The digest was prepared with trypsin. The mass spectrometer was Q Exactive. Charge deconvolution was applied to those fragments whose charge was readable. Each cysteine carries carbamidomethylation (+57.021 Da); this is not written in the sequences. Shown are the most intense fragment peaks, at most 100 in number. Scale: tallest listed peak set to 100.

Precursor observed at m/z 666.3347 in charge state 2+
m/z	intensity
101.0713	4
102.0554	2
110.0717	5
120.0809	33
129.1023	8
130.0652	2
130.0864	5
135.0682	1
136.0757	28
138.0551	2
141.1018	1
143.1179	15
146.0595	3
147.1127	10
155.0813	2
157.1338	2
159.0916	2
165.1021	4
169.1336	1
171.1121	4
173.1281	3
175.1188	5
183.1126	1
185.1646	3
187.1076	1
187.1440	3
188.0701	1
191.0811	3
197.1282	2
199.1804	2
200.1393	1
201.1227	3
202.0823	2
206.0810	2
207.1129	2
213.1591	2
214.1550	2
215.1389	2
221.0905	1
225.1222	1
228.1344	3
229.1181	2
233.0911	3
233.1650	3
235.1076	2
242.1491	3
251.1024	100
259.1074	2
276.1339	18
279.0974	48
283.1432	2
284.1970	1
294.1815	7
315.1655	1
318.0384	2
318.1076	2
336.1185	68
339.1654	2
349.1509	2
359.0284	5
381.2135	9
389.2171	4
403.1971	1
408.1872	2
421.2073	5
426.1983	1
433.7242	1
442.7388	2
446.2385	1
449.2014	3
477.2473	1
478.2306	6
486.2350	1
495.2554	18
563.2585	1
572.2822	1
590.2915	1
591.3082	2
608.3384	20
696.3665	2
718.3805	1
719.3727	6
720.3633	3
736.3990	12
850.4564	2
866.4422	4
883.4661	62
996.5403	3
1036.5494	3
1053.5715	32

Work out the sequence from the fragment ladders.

The precursor ion (m/z 666.3347, charge 2+) has a neutral mass of 1330.655 Da.

y series read C-terminus first; origin at water plus a proton (19.018):
y1 147.1127: +128.0949 = K
y2 294.1815: +147.0688 = F
y3 381.2135: +87.0320 = S
y4 495.2554: +114.0419 = N
y5 608.3384: +113.0830 = L/I
y6 736.3990: +128.0606 = Q
y7 883.4661: +147.0671 = F
y9 1053.5715: +170.1054 = tentatively A + V, or G + L/I, order unknown
Delta (MH+ - last y): 278.09 = tentatively D + Y, or F + M, or M + M(+15.99), order unknown

b series, N-terminal residue first, counted from a proton (1.007):
b2 279.0974: +278.0901 = tentatively D + Y, or F + M, or M + M(+15.99), order unknown
b3 336.1185: +57.0211 = G
b4 449.2014: +113.0829 = L/I

So far the sequence reads {278.0901}GLFQLNSFK, with masses in place of the unread parts. L = Leu or Ile.

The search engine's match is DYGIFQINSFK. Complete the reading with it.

278.0901 Da is DY, whose residues add up to 278.090.
Peptide mass: 1330.656 Da (calculated).

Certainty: very strong
Interpreted peaks: y1 (147.1127), y2 (294.1815), y3 (381.2135), y4 (495.2554), y5 (608.3384), y6 (736.3990), y7 (883.4661), y9 (1053.5715), b2 (279.0974), b3 (336.1185), b4 (449.2014), y1-H2O (129.1023), y1-NH3 (130.0864), y4-H2O (477.2473), y4-NH3 (478.2306), y5-NH3 (591.3082), y6-H2O (718.3805), y6-NH3 (719.3727), y7-NH3 (866.4422), y7-NH3^2 (433.7242), y9-NH3 (1036.5494), b3-H2O (318.1076), a2 (251.1024), a4 (421.2073), int(GI-CO) (143.1179), int(GI) (171.1121), int(IN-CO) (200.1393), int(NS) (202.0823), int(SF-CO) (207.1129), int(QI-CO) (214.1550), int(YG) (221.0905), int(IN) (228.1344), int(SF) (235.1076), int(QI) (242.1491), int(FQ) (276.1339), int(INS) (315.1655), int(NSF) (349.1509), int(IFQ) (389.2171), int(GIFQ) (446.2385), immonium Q (101.0713), immonium F (120.0809), immonium Y (136.0757)